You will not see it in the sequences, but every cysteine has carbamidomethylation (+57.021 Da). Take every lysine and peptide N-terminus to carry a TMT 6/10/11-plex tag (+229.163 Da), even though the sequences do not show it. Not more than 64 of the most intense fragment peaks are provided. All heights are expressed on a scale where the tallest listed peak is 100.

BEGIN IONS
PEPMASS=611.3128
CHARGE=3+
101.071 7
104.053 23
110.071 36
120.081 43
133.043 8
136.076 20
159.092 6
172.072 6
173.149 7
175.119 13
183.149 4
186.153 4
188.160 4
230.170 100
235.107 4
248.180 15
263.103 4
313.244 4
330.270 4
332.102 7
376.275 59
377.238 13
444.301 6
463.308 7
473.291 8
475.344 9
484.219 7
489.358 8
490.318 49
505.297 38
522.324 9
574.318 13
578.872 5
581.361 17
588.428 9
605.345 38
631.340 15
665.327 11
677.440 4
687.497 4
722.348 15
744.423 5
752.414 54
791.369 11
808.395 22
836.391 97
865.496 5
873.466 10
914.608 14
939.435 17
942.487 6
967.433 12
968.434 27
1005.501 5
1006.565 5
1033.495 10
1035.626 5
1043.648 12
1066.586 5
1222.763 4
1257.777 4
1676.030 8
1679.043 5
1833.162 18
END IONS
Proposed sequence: FQCGNMIFDNK - confident
Mods: only the fixed ones; Monoisotopic mass: 1830.9163 Da; Error: +0.2 ppm; Cleavages seen: 10 of 10; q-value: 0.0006; Taxon: Homo sapiens; Precursor neutral mass: 1830.917 Da
Fragment matches: 101.071 = Imm-Q; 104.053 = Imm-M; 120.081 = Imm-F; 133.043 = Imm-C(cam); 172.072 = internal-GN; 230.170 = intact tag; 235.107 = internal-FD-CO; 263.103 = internal-FD; 332.102 = internal-CGN; 376.275 = y1; 377.238 = b1; 473.291 = y2-NH3; 490.318 = y2; 505.297 = b2; 605.345 = y3; 665.327 = b3; 722.348 = b4; 752.414 = y4; 808.395 = a5; 836.391 = b5; 865.496 = y5; 939.435 = a6; 967.433 = b6

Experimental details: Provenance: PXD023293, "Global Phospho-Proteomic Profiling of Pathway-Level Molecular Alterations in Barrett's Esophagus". Sample from Homo sapiens. Conditions of this sample: material: esophageal biopsy; multiplexed: Barrett's esophagus, paired adjacent normal and non-Barrett's control biopsies. Proteins were digested with trypsin. Instrument used: Q Exactive HF-X. Fragment m/z values are singly charged equivalents where a charge could be assigned, and as recorded otherwise.